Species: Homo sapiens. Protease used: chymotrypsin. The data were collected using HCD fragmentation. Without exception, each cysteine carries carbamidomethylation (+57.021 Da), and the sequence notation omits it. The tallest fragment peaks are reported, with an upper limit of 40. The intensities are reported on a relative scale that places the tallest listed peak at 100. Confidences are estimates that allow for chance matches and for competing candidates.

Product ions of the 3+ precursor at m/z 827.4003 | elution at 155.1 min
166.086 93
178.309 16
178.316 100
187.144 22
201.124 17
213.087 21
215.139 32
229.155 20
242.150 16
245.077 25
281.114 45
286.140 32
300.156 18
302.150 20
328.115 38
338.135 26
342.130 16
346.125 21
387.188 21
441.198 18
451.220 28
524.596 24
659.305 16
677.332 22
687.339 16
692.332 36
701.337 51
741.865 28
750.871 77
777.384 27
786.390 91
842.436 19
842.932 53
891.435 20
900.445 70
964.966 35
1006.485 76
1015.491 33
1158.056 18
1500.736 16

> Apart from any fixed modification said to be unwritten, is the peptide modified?
Negative.

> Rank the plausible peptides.
  EAGKDKVNPDEFAVALDETLGDF (prob. 99%)

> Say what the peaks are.
y1 166.086; TL-CO internal 187.144; PD internal 213.087; TL internal 215.139; AVA internal 242.150; DE internal 245.077; y2 281.114; LGD internal 286.140; ALD internal 300.156; DET-H2O internal 328.115; y3 338.135; PDE internal 342.130; DET internal 346.125; TLGD internal 387.188; y4 451.220; PDEFAV internal 659.305; b13-H2O(2+) 692.332; b13(2+) 701.337; b14-H2O(2+) 741.865; b14(2+) 750.871; b15-H2O(2+) 777.384; b15(2+) 786.390; b8 842.436; b16(2+) 842.932; b17-H2O(2+) 891.435; b17(2+) 900.445; b18(2+) 964.966; b19-H2O(2+) 1006.485; b19(2+) 1015.491; b22(2+) 1158.056; b14 1500.736